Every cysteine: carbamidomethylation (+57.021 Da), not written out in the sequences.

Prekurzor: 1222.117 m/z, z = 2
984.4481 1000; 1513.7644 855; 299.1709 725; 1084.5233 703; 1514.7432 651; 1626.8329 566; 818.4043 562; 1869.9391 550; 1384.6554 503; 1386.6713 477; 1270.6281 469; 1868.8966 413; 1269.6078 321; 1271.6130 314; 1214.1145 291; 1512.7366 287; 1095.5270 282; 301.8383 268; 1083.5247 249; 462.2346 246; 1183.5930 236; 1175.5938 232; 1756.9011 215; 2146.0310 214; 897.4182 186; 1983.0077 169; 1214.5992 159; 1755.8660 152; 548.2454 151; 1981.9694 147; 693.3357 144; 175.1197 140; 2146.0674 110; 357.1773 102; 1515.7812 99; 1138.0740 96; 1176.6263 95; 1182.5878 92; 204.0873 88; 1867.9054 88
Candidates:
1. AVQYLNEIKDSVVSGFQW(+31.99)ATR (confidence 85%)
Mods: dioxidation on W18; Elemental formula: C109H167N29O35; Intensity explained: 47%; Bonds covered: 14 of 20; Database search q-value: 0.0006; Protein: Elongation factor 2 (SMACR_00852, A0A8S9A7J5); Protein positions: 653-673; Taxon: Sordaria macrospora; Observed mass: 2442.219 Da; Order not fixed by the main ion series: A1-Q3, N6-E7, G15-F16, Q17-A19
Interpreted peaks: 984.45 y_8; 299.17 b_3; 1084.52 b_19(2+); 818.40 b_7; 1384.66 y_12; 1868.90 y_16; 1269.61 y_11; 1512.74 y_13; 1083.52 y_9; 462.23 b_4; 897.42 y_7; 548.25 y_4-NH3; 1981.97 y_17; 693.34 y_5; 175.12 y_1; 357.18 int LNE; 1182.59 y_10

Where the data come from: The specimen is from Sordaria macrospora. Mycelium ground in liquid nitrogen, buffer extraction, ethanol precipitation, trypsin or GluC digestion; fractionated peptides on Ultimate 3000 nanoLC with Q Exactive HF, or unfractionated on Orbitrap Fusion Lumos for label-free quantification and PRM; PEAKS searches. Experimental condition: strain: R19027 (wild type); genotype: wild type; genome: PRJNA391581; material: mycelium; time: 7 days; medium: BMM liquid medium; method: trypsin digestion, pH 8. The protein sample was treated with trypsin for digestion.